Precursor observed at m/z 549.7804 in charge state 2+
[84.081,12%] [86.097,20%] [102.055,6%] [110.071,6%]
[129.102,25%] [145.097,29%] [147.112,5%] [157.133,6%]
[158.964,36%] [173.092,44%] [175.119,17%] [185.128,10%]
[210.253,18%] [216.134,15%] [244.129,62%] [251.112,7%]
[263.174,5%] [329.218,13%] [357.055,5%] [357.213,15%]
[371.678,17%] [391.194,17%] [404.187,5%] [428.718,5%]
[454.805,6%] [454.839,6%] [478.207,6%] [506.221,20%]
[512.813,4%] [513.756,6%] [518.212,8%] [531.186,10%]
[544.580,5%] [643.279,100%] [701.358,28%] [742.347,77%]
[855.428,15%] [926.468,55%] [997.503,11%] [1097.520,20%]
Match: TAAIVHDSER
Estimated confidence: confident
Monoisotopic mass: 1097.5465 Da
Precursor mass error: -0.3 ppm
Cleavages seen: 8 of 9
Taxon: Nitrososphaera viennensis
Measured neutral mass: 1097.546 Da
Residues whose order the peaks leave open: S8-E9
Marked peaks: y5+ = 643.279 | y6+ = 742.347 | b3+ = 244.129 | y8+ = 926.468 | b2+ = 173.092 | a2+ = 145.097 | y4+ = 506.221 | imm. L/I = 86.097 | y3+ = 391.194 | y6++ = 371.678 | y1+ = 175.119 | b4+ = 357.213 | y7+ = 855.428 | a3+ = 216.134 | a4+ = 329.218 | y9+ = 997.503 | int AI = 185.128 | imm. H = 110.071 | int AI-CO = 157.133 | imm. E = 102.055

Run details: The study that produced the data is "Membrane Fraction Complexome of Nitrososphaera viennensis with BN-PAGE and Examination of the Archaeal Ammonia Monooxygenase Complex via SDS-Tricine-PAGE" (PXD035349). organism=Nitrososphaera viennensis EN76. Recorded for this sample: strain: EN76; material: membrane fraction; medium: freshwater medium with ammonium chloride and pyruvate; setting: continuous bioreactor culture; extract: n-dodecyl-beta-D-maltoside solubilised membrane proteins, gel bands. Protease used: trypsin. Instrument of acquisition: Q Exactive HF. The software merged each recognised isotope cluster into one peak at charge 1.